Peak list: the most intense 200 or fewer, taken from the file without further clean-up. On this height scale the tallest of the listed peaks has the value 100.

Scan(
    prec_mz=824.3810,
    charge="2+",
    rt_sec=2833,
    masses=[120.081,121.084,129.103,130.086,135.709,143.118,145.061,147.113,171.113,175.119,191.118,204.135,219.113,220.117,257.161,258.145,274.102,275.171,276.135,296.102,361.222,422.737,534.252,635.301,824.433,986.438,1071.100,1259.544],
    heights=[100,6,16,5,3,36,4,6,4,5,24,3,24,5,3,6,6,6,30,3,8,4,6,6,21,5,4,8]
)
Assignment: FAGIDGTSTYTSGDQK, very high
Chemical formula: C70H106N18O28
Calculated monoisotopic mass: 1646.7424 Da
Mass error: +3.1 ppm
Bond coverage: 8 of 15
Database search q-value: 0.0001
Organism: Homo sapiens
What each peak is:
120.081 → immonium F
121.084 → immonium F iso1
129.103 → y1-H2O
130.086 → y1-NH3
143.118 → internal-GI-CO
145.061 → internal-SG
147.113 → y1
171.113 → internal-GI
191.118 → a2
219.113 → b2
220.117 → b2 iso1
257.161 → y2-H2O
258.145 → y2-NH3
274.102 → internal-DGT
275.171 → y2
276.135 → b3
534.252 → y5
635.301 → y6
986.438 → y9
1259.544 → y12

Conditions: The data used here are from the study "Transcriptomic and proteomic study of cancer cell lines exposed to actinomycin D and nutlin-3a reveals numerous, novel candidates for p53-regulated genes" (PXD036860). Organism(s): Homo sapiens. Conditions of this sample: strain: A549; time: 48 h; medium: DMEM + 10% FBS 24 h, then serum-free DMEM 24 h. For digestion, trypsin was used. MS instrument: Q Exactive | fragmentation: HCD.